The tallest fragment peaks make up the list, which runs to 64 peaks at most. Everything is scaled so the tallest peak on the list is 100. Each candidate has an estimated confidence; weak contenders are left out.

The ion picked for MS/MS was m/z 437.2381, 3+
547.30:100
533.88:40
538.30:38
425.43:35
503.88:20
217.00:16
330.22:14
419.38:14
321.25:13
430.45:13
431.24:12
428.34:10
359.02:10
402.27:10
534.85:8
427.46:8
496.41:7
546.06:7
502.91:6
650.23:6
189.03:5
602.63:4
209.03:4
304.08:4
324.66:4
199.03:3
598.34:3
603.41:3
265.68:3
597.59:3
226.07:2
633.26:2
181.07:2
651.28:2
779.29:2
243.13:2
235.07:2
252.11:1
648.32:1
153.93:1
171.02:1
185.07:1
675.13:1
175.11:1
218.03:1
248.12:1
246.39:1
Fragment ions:
181.07: y1+ +R(+6.02)
324.66: y5++
503.88: y8++ +PK(+4.03)E
547.30: y9++ +S
217.00: b2+ +SE
304.08: b3+ +S
538.30: y9-H2O++
199.03: b2-H2O+
189.03: a2+
Proposed peptides:
1. SESPK(+4.03)EPEQLR(+6.02) - doubtful, 35%
Precursor neutral mass: 1308.692 Da

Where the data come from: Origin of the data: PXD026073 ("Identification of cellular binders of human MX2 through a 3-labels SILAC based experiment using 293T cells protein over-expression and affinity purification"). The sample derives from Homo sapiens. SILAC-labelled 293T cells transfected with tagged constructs; streptavidin affinity purification; pooled samples on SDS-PAGE, in-gel trypsin digestion; nanoLC C18 reversed phase, Orbitrap Velos Pro, data-dependent Top20 CID. The sample: strain: 293T; material: cell lysate; extract: streptavidin affinity purification. The protein sample was treated with trypsin for digestion. What were the spectra measured on? LTQ Orbitrap Velos. Fragment masses are of low resolution, good to about 0.5 m/z.